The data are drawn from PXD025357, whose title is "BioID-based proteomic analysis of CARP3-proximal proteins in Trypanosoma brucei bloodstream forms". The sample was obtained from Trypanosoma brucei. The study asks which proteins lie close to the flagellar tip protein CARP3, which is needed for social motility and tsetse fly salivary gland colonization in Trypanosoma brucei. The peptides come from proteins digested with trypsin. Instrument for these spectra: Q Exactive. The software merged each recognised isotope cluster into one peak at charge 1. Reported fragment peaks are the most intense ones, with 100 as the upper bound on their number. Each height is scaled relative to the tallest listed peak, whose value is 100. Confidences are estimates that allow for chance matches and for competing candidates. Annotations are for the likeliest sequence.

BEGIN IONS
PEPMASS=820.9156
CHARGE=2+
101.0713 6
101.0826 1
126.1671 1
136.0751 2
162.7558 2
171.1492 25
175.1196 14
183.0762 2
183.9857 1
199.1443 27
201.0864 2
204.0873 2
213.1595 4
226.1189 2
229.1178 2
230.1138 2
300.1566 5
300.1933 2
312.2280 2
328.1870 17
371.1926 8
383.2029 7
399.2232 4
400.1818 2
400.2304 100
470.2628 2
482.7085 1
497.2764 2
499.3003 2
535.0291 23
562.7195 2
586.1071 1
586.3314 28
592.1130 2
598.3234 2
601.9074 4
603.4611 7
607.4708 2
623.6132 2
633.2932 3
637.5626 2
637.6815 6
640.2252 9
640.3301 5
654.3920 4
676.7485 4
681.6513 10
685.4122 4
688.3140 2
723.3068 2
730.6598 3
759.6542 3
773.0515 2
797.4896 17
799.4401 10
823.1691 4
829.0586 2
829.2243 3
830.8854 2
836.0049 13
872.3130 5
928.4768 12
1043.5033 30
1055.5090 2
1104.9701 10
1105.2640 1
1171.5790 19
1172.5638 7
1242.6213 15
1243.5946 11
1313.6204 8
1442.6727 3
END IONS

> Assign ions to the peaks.
175.1196 -> y1 | 400.2304 -> y3 | 499.3003 -> y4 | 586.3314 -> y5 | 685.4122 -> y6 | 799.4401 -> y7 | 928.4768 -> y8 | 1043.5033 -> y9 | 1171.5790 -> y10 | 1242.6213 -> y11 | 1313.6204 -> y12 | 1442.6727 -> y13 | 199.1443 -> b2 | 328.1870 -> b3 | 399.2232 -> b4 | 470.2628 -> b5 | 598.3234 -> b6 | 1055.5090 -> b10 | 383.2029 -> y3-17 | 171.1492 -> a2 | 300.1933 -> a3 | 183.0762 -> int(EA-18) | 201.0864 -> int(EA) | 226.1189 -> int(PQ) | 229.1178 -> int(VE) | 300.1566 -> int(VEA) | 371.1926 -> int(VEAA) | 400.1818 -> int(EAAQ) | 101.0713 -> Imm-Q

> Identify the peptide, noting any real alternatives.
#1 VVEAAQDENVSVPQR [confident]

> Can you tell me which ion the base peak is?
The ion at m/z 400.2304 is y3, corresponding to the last 3 residues (PQR), charge 1+.

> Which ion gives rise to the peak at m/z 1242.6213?
Identity of m/z 1242.6213: y11 - the last 11 residues (AQDENVSVPQR), charge 1+.

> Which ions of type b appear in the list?
b2, b3, b4, b5, b6 and b10.

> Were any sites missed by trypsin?
None were missed.